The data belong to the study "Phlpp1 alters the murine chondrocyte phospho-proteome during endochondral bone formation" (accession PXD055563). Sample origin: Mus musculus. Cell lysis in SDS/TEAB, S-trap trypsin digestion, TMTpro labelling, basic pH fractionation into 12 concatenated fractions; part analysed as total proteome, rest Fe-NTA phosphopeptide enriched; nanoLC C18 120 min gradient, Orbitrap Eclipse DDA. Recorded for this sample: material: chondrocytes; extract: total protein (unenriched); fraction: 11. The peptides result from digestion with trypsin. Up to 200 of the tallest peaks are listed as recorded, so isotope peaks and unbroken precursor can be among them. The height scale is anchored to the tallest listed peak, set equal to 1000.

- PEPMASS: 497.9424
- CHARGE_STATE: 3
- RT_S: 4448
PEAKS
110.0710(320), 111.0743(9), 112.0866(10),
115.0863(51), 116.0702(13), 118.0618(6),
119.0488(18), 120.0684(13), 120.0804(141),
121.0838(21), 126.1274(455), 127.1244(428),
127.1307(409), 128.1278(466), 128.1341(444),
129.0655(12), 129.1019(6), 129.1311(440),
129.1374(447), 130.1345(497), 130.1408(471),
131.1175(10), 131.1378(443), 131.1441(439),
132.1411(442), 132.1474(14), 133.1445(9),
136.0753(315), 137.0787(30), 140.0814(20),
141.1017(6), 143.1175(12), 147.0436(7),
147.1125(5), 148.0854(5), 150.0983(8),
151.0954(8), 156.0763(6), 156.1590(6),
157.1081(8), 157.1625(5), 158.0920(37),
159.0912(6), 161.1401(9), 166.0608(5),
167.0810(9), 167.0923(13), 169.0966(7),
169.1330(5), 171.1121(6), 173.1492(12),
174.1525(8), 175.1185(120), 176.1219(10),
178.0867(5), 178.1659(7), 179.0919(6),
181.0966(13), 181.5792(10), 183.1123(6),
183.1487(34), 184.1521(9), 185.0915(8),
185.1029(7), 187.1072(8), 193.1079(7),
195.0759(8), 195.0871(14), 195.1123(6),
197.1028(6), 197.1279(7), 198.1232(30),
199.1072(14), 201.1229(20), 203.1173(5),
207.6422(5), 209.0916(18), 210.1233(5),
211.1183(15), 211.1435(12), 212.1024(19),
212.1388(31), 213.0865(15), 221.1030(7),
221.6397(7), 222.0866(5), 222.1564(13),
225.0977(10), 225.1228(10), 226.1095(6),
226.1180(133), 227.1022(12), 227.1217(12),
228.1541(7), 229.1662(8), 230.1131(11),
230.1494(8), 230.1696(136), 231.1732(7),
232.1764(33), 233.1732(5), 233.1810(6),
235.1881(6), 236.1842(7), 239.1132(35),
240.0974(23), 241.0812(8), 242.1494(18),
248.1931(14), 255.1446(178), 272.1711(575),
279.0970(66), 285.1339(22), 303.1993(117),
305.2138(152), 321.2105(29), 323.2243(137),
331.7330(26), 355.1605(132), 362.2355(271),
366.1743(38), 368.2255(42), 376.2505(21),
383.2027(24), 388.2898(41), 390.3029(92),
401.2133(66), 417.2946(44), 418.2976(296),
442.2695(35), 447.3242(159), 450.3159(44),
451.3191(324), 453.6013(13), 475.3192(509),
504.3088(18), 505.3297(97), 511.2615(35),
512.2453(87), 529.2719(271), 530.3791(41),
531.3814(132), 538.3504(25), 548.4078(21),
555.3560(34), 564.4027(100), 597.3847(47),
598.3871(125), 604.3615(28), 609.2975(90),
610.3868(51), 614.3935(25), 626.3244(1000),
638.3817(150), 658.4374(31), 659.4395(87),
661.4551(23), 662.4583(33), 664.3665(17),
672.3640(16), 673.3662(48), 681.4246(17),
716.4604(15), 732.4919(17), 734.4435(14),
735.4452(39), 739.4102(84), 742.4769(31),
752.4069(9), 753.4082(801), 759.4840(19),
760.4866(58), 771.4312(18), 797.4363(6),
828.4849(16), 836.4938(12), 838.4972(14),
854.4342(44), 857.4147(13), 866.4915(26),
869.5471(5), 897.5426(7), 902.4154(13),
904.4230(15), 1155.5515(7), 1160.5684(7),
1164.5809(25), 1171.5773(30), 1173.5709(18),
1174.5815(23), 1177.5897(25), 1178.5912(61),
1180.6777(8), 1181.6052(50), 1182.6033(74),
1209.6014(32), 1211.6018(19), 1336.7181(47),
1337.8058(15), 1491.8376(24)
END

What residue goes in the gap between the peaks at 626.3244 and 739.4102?
Observed difference: 113.0858. Matching residue: leucine or isoleucine (L/I). Residue mass: 113.0841.

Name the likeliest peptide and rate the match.
(tmtpro)-GLYDLPQEPR
Assignment confidence: 99%

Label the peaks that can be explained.
112.09: immonium R-NH3, 126.13: reporter, 127.12: reporter, 127.13: reporter, 128.13: reporter, 128.13: reporter, 129.13: reporter, 129.14: reporter, 130.13: reporter, 130.14: reporter, 131.14: reporter, 131.14: reporter, 132.14: reporter, 132.15: reporter, 133.14: reporter, 136.08: immonium Y, 137.08: immonium Y 13C, 157.11: y1-H2O, 158.09: y1-NH3, 175.12: y1, 176.12: y1 13C, 183.15: internal-LP-CO, 184.15: internal-LP-CO 13C, 198.12: internal-PQ-CO, 199.11: internal-EP-CO, 209.09: internal-EP-H2O, 211.14: internal-LP, 226.12: internal-PQ, 227.10: internal-EP, 227.12: internal-PQ 13C, 255.14: y2-NH3, 272.17: y2, 279.10: internal-YD, 305.21: cleaved tag, 355.16: internal-PQE, 362.24: b1, 383.20: y3-H2O, 401.21: y3, 447.32: a2, 475.32: b2, 511.26: y4-H2O, 512.25: y4-NH3, 529.27: y4, 609.30: y5-NH3, 610.39: a3, 626.32: y5, 638.38: b3, 739.41: y6, 753.41: b4, 838.50: a5, 854.43: y7, 866.49: b5